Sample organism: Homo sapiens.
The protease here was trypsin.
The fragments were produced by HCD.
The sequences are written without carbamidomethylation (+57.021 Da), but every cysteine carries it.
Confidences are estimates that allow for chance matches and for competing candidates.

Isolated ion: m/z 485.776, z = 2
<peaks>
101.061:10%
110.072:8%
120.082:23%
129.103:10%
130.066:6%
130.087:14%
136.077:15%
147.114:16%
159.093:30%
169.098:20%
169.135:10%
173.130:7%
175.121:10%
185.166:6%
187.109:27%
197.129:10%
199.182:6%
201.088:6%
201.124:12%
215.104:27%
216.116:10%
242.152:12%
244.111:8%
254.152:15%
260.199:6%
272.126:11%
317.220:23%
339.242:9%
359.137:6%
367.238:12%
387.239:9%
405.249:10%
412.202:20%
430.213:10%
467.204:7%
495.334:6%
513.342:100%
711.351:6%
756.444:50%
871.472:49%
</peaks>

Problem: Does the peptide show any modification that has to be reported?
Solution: No, there is none to report.

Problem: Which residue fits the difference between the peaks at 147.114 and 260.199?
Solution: Observed difference: 113.085. Matching residue: leucine or isoleucine (L/I). Residue mass: 113.084.

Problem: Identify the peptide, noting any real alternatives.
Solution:
* VDGWPVGLK 99%

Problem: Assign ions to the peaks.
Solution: y1 147.11, y2 260.20, y3 317.22, y5 513.34, y7 756.44, y8 871.47, b2 215.10, b3 272.13, b7 711.35, y1-18 129.10, y1-17 130.09, a2 187.11, int PV-28 169.14, int PV 197.13, int GW-28 216.12, int GW 244.11, int PVG 254.15, int DGW 359.14, int PVGL 367.24, imm W 159.09